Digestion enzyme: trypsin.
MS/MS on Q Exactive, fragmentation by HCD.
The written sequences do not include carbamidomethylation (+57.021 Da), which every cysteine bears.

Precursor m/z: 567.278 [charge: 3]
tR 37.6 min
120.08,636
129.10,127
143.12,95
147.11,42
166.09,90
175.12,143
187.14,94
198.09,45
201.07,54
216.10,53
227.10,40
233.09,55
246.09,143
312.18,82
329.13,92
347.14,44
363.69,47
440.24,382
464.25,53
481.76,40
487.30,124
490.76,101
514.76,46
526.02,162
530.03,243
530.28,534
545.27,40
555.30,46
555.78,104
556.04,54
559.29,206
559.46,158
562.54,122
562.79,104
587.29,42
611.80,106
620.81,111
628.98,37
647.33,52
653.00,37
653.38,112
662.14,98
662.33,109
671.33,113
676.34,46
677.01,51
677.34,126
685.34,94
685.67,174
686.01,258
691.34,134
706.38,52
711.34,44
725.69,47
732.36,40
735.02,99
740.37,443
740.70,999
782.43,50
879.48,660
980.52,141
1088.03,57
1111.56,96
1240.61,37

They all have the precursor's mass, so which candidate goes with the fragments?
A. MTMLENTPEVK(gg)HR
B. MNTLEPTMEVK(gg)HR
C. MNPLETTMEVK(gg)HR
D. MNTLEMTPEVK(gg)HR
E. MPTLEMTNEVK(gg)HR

D fits best. In terms of matched b and y ions, the counts are 9 for A, 10 for B, 5 for C, 14 for D and 4 for E.

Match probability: 99%
Fragment annotation:
* 175.12 = y1
* 246.09 = b2
* 312.18 = y2
* 329.13 = b3-H2O
* 347.14 = b3
* 440.24 = y6^2
* 481.76 = y7-H2O^2
* 490.76 = y7^2
* 611.80 = y9-H2O^2
* 620.81 = y9^2
* 653.38 = y4
* 677.34 = y10^2
* 782.43 = y5
* 879.48 = y6
* 980.52 = y7
* 1111.56 = y8
* 1240.61 = y9